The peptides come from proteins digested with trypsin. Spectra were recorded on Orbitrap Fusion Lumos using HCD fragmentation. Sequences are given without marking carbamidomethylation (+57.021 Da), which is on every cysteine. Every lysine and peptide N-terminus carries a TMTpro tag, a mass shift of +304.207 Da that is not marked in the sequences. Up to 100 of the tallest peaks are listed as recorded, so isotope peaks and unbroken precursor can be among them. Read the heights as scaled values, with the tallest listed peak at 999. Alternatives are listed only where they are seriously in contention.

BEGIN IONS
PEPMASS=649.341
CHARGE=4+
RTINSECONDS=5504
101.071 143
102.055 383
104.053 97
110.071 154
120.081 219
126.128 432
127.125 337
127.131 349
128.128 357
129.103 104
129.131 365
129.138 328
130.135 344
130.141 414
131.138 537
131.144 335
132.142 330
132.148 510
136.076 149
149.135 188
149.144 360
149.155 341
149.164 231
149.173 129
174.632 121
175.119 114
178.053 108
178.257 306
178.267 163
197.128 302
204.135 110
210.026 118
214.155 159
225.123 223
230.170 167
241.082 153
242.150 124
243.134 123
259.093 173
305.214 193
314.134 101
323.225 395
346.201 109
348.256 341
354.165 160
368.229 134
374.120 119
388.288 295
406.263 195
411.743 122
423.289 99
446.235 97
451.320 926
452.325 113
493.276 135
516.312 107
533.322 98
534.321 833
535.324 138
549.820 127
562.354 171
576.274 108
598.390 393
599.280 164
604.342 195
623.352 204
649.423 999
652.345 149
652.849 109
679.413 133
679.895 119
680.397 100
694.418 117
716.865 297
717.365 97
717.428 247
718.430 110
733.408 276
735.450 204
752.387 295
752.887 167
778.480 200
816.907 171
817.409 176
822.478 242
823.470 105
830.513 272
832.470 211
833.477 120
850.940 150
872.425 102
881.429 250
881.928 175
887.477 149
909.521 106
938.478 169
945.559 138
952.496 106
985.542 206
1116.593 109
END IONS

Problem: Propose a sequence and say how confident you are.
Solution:
1. TQPTDEEMLFIYSHFK [confident]

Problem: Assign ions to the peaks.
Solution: 451.320 (y1), 598.390 (y2), 735.450 (y3), 368.229 (y3^2), 822.478 (y4), 411.743 (y4^2), 985.542 (y5), 493.276 (y5^2), 549.820 (y6^2), 623.352 (y7^2), 679.895 (y8^2), 406.263 (b1), 534.321 (b2), 516.312 (b2-18), 314.134 (int. PTD), 374.120 (int. DEE), 101.071 (immonium Q), 102.055 (immonium E), 104.053 (immonium M), 110.071 (immonium H), 120.081 (immonium F), 136.076 (immonium Y), 305.214 (whole tag), 126.128 (tag reporter), 127.125 (tag reporter), 127.131 (tag reporter), 128.128 (tag reporter), 129.131 (tag reporter), 129.138 (tag reporter), 130.135 (tag reporter), 130.141 (tag reporter), 131.138 (tag reporter), 131.144 (tag reporter), 132.142 (tag reporter), 132.148 (tag reporter), 452.325 (y1 isotope), 535.324 (b2 isotope), 680.397 (y8^2 isotope)

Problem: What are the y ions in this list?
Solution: y1, y2, y3, y4, y5, y6, y7 and y8.

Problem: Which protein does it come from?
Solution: Acyl-CoA-binding protein (Dbi, P31786), residues 18 to 33.

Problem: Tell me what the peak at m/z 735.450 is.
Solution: You are looking at y3 at m/z 735.450, which corresponds to the last 3 residues (HFK), charge 1+.